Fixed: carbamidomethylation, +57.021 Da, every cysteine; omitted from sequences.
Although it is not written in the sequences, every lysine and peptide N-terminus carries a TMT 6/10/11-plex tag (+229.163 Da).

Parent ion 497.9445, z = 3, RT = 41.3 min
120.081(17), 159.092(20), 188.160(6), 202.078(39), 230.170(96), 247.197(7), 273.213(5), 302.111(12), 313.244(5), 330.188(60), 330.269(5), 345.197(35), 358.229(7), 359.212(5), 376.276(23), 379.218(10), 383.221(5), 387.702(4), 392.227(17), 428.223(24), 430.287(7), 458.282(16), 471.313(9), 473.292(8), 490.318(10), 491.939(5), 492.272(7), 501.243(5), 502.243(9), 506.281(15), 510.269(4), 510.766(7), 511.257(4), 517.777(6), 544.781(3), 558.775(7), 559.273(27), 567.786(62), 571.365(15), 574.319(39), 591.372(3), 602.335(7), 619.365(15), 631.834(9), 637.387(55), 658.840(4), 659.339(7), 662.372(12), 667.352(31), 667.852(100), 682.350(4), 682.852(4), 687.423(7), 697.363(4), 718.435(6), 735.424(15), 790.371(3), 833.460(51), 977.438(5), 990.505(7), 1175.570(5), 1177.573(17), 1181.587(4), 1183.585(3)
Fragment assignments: 376.276 y1, 490.318 y2, 637.387 y3, 387.702 y4^2, 517.777 y6^2, 574.319 y7^2, 345.197 b1, 458.282 b2, 571.365 b3, 718.435 b4, 473.292 y2-NH3, 430.287 a2, 491.939 parent-H2O^3, 492.272 parent-NH3^3, 511.257 int ILFD[+21.9819], 120.081 immonium F, 230.170 intact tag
Likeliest peptide: DILFDFNK, carrying a sodium ion in place of a proton (+21.982 Da) at an undetermined site 90%
Observed mass: 1490.812 Da

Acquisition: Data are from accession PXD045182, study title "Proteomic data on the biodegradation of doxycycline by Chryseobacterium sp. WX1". Species sampled: Chryseobacterium sp. P567. Recorded for this sample: strain: WX1; material: cells; time: 24 h; medium: doxycycline degradation medium. The proteins had been digested by trypsin. Instrument and fragmentation method: Orbitrap Exploris 480, HCD.